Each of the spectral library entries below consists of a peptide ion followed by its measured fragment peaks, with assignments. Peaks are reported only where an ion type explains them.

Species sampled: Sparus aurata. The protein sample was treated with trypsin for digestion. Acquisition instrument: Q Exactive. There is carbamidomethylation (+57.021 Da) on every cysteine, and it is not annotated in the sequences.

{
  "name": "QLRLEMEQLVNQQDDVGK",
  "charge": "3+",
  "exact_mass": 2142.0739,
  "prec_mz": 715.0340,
  "peak_mz": [185.164, 204.133, 213.159, 215.138, 243.133, 303.201, 418.228, 441.727, 450.733, 505.756, 514.761, 533.253, 623.350, 640.373, 661.313, 754.389, 771.419, 886.390, 900.456, 903.411, 970.475, 1002.480, 1028.516, 1113.606, 1115.565, 1141.599, 1240.667],
  "height": [26, 47, 18, 26, 21, 26, 17, 16, 19, 39, 37, 28, 18, 31, 25, 18, 20, 25, 70, 96, 23, 47, 100, 25, 16, 39, 16],
  "label": ["internal LV-CO", "y2", "internal LV", "internal LE-CO", "internal LE", "y3", "y4", "b7-H2O^2", "b7^2", "b8-H2O^2", "b8^2", "y5", "b5-NH3", "b5", "y6", "b6-NH3", "b6", "y8-NH3", "b7", "y8", "b16^2", "y9", "b8", "a9", "y10", "b9", "b10"]
}
Assignment confidence: 99%

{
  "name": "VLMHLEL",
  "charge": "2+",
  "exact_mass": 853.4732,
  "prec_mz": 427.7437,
  "peak_mz": [72.081, 84.044, 86.096, 102.055, 104.053, 110.071, 132.101, 185.164, 213.158, 223.154, 241.110, 243.132, 251.149, 269.105, 362.179, 380.190, 382.188, 481.255, 495.271, 511.231, 511.284, 594.335, 624.313, 642.324, 755.407],
  "height": [100, 3, 78, 3, 2, 18, 10, 33, 6, 2, 2, 6, 7, 21, 2, 3, 21, 2, 4, 5, 6, 2, 4, 5, 3],
  "label": ["Imm-V", "Imm-E-H2O", "Imm-L/I", "Imm-E", "Imm-M", "Imm-H", "y1", "a2", "b2", "internal HL-CO", "internal MH-CO", "y2-H2O", "internal HL", "internal MH", "internal HLE-H2O", "internal HLE", "internal LMH", "b4", "internal LMHL", "internal MHLE", "y4", "b5", "y5-H2O", "y5", "y6"]
}
Assignment confidence: 99%

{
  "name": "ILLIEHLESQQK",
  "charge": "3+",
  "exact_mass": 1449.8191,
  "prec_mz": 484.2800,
  "peak_mz": [101.071, 102.055, 110.071, 129.102, 130.086, 147.112, 199.179, 215.138, 216.097, 223.154, 227.174, 243.133, 249.097, 251.149, 257.159, 258.143, 267.107, 275.169, 340.258, 362.181, 380.191, 386.200, 435.225, 490.259, 490.741, 493.274, 499.746, 509.233, 556.288, 601.290, 612.829, 619.300, 669.371, 732.384, 869.442, 980.474, 998.484, 1111.569],
  "height": [11, 6, 24, 28, 11, 16, 100, 4, 2, 3, 43, 4, 7, 6, 6, 9, 10, 6, 3, 4, 10, 3, 25, 13, 9, 9, 10, 3, 13, 2, 23, 15, 9, 23, 17, 4, 18, 5],
  "label": ["Imm-Q", "Imm-E", "Imm-H", "y1-H2O", "y1-NH3", "y1", "a2", "internal IE-CO", "internal SQ", "internal HL-CO", "b2", "internal IE", "internal EH-H2O", "internal HL", "y2-H2O", "y2-NH3", "internal EH", "y2", "b3", "internal IEH-H2O", "internal IEH", "y3-NH3", "y7^2", "y4", "y8-H2O^2", "internal LIEH", "y8^2", "internal EHLE", "y9^2", "y5-H2O", "y10^2", "y5", "y11^2", "y6", "y7", "y8-H2O", "y8", "y9"]
}
Assignment confidence: 99%

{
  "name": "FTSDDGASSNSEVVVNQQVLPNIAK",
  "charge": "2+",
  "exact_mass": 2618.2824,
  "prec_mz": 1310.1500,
  "peak_mz": [212.102, 216.097, 218.149, 221.128, 249.122, 325.186, 331.125, 331.233, 396.223, 542.327, 655.410, 676.254, 694.268, 754.477, 781.295, 882.535, 1010.591, 1124.637, 1181.420, 1223.708, 1224.709, 1322.771, 1421.840, 1637.905, 1751.974, 1838.998, 1926.027],
  "height": [15, 4, 8, 6, 5, 12, 5, 4, 9, 100, 35, 5, 6, 10, 4, 9, 5, 30, 4, 20, 21, 17, 12, 10, 7, 6, 9],
  "label": ["internal PN", "internal GAS", "y2", "a2", "b2", "internal LPN", "internal NSE", "y3", "internal PNIA", "y5", "y6", "b7-H2O", "b7", "y7", "b8", "y8", "y9", "y10", "b12-NH3", "y11", "y11 iso1", "y12", "y13", "y15", "y16", "y17", "y18"]
}
Assignment confidence: 99%

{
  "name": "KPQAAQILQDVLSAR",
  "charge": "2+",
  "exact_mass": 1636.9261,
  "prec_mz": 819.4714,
  "peak_mz": [175.118, 226.153, 297.154, 336.201, 545.337, 755.416, 788.419, 810.464, 810.961, 901.507, 1014.592, 1142.647, 1213.684, 1284.720, 1412.775],
  "height": [100, 23, 22, 27, 26, 42, 20, 34, 56, 41, 23, 31, 38, 36, 26],
  "label": ["y1", "b2", "internal PQA", "b3-H2O", "y5", "y14^2", "y7", "p-H2O^2", "p-NH3^2", "y8", "y9", "y10", "y11", "y12", "y13"]
}
Assignment confidence: 99%

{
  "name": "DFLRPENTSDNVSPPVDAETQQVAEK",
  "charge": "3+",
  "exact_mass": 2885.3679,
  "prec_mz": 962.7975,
  "peak_mz": [201.086, 230.077, 235.107, 258.144, 263.102, 276.155, 294.180, 347.192, 409.206, 532.287, 609.286, 645.294, 657.828, 694.823, 706.354, 749.872, 803.426, 973.478, 1060.496, 1118.529, 1175.523, 1217.591, 1261.583, 1289.572, 1314.644, 1360.643, 1388.635, 1394.678, 1411.701, 1447.674, 1457.657, 1475.673, 1498.733],
  "height": [4, 4, 6, 4, 4, 5, 5, 8, 8, 11, 5, 5, 7, 11, 100, 7, 7, 5, 7, 13, 22, 6, 4, 13, 22, 9, 14, 6, 38, 8, 14, 46, 11],
  "label": ["internal AE", "internal DN", "a2", "y2-H2O", "b2", "y2", "internal PPV", "y3", "internal PPVD", "b4", "internal PPVDAE", "b11^2", "y12^2", "b12^2", "y13^2", "y14^2", "y7", "b8", "b9", "y10", "b10", "y11", "b23-H2O^2", "b11", "y12", "a12", "b12", "y13-NH3", "y13", "a13", "b13-H2O", "b13", "y14"]
}
Assignment confidence: 99%